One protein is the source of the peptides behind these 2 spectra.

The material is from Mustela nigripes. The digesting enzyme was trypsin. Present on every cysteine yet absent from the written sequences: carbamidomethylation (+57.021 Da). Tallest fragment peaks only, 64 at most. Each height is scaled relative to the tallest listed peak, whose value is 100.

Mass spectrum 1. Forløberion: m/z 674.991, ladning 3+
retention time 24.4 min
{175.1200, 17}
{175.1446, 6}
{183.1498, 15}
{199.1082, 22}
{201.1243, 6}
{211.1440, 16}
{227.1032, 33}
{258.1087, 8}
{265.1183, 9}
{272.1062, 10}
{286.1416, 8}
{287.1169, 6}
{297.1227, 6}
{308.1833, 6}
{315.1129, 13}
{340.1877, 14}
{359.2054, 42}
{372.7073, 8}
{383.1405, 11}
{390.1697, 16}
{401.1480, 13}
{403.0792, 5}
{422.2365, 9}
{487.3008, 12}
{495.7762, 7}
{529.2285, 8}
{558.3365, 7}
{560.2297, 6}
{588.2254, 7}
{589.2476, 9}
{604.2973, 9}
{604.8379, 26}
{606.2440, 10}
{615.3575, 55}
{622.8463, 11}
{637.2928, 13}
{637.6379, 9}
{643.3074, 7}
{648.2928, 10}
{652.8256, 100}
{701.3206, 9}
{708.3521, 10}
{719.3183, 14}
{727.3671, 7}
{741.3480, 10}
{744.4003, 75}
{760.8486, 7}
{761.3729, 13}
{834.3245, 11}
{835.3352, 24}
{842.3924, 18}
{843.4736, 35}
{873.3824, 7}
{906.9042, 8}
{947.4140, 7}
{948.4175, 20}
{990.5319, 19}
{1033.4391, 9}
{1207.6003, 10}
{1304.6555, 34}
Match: LPEYSEPGCFVEGAKPSR
P(correct): 0.99
Peak identities: y12++ at 652.83, y7 at 744.40, y6 at 615.36, y3 at 359.21, y8 at 843.47, y12 at 1304.66, internal-PE at 227.10, internal-PE-CO at 199.11, y9 at 990.53, y15++ at 842.39, y1 at 175.12, b2 at 211.14, internal-PEY at 390.17, a2 at 183.15, b3 at 340.19, b6 at 719.32, y17+++ at 637.29, internal-PGC at 315.11, y4 at 487.30, internal-PEYSE at 606.24, y11 at 1207.60, y13-H2O++ at 708.35, y11++ at 604.30, b6-H2O at 701.32, b9 at 1033.44, y8++ at 422.24, y16++ at 906.90, internal-VEG at 286.14, internal-EGA at 258.11, y7++ at 372.71, b8 at 873.38, y14++ at 760.85, y7-NH3 at 727.37, y5 at 558.34, y9++ at 495.78, y6++ at 308.18

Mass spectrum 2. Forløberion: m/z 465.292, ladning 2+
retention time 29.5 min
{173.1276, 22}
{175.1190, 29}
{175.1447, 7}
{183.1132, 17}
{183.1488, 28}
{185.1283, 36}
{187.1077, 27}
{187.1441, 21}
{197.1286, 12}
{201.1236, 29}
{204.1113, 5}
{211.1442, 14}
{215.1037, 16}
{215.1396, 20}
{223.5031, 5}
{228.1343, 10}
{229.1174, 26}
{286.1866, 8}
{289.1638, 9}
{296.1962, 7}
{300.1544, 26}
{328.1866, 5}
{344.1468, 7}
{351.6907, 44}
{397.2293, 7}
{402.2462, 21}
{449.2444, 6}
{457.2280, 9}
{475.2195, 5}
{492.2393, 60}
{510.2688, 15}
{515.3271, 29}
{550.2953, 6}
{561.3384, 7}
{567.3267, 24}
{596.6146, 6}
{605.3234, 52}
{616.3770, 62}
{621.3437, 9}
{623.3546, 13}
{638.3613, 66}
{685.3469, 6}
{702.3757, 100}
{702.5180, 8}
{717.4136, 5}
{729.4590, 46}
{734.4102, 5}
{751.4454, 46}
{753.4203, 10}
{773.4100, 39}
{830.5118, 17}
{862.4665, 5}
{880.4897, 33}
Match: VTITLLGGR
P(correct): 0.99
Peak identities: y6 at 616.38, y7 at 729.46, y5 at 515.33, b2 at 201.12, y1 at 175.12, a2 at 173.13, y4 at 402.25, b2-H2O at 183.11, y8 at 830.51, internal-LGG at 228.13, y3 at 289.16, b3-H2O at 296.20

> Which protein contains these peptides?
Zonadhesin (ZAN, A0A8U0UYF9, Mustela putorius).